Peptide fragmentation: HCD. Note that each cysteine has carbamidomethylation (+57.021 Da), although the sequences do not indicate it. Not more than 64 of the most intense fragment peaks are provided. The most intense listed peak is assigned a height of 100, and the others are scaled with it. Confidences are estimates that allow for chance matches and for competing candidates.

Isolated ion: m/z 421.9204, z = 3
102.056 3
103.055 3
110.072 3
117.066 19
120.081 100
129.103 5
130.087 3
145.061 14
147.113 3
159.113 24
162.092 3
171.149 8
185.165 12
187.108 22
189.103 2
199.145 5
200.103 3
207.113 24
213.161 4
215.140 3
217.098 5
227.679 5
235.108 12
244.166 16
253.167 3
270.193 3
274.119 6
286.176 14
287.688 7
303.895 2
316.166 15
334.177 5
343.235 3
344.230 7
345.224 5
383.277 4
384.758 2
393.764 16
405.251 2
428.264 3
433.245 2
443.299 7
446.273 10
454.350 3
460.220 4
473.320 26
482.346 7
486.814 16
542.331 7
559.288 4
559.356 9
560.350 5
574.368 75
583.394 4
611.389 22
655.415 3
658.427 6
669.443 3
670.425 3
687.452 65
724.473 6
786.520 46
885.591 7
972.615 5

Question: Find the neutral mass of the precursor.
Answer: Evaluating 3 × (m/z − 1.00728) gives 1262.739 Da.

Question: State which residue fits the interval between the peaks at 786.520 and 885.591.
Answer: The distance between the peaks is 99.071, which fits the residue mass of valine (V), 99.068.

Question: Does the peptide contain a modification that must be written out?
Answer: No modification to report.

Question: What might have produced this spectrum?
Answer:
1. GSFSVVITGLRK: very high

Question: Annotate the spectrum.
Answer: 117.066 (a2) | 120.081 (F immonium) | 129.103 (y1-H2O) | 130.087 (y1-NH3) | 145.061 (b2) | 147.113 (y1) | 159.113 (internal SV-CO) | 171.149 (internal VV-CO) | 185.165 (internal VI-CO) | 187.108 (internal SV) | 199.145 (internal VV) | 207.113 (internal SF-CO) | 213.161 (internal VI) | 215.140 (internal IT) | 217.098 (internal SF-H2O) | 235.108 (internal SF) | 274.119 (b3-H2O) | 286.176 (internal SVV) | 287.688 (y5²⁺) | 316.166 (internal FSV-H2O) | 334.177 (internal FSV) | 344.230 (y6²⁺) | 384.758 (y7-H2O²⁺) | 393.764 (y7²⁺) | 428.264 (internal TGLR) | 433.245 (internal FSVV) | 443.299 (y8²⁺) | 460.220 (b5-H2O) | 473.320 (y4) | 486.814 (y9²⁺) | 559.288 (b6-H2O) | 560.350 (y10²⁺) | 574.368 (y5) | 669.443 (y6-H2O) | 670.425 (y6-NH3) | 687.452 (y6) | 786.520 (y7) | 885.591 (y8) | 972.615 (y9)
Further peaks fit a co-eluting peptide: LRLVEIAQVPK (3+, m/z 422.60): 244.166 (y2) | 270.193 (b2) | 343.235 (y3) | 383.277 (b3) | 482.346 (b4) | 542.331 (y5) | 611.389 (b5) | 655.415 (y6) | 724.473 (b6)